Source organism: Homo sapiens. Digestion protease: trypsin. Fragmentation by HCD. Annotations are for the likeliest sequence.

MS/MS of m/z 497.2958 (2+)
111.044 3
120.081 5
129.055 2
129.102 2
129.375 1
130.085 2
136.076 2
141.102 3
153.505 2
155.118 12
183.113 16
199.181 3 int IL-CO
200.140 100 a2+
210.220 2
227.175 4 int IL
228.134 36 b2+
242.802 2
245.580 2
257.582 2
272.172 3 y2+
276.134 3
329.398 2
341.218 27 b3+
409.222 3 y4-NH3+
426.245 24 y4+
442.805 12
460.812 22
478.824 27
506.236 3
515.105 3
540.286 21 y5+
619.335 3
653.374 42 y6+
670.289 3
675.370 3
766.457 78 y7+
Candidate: NILLNPGPR (0.99)
Elemental formula: C44H76N14O12 | Calculated monoisotopic mass: 992.5767 Da | Precursor error: +0.3 ppm | Bond coverage: 5 of 8 | From protein: Potassium channel subfamily T member 2 (KCNT2, Q6UVM3) | Position in protein: 533-541 | Observed mass: 992.577 Da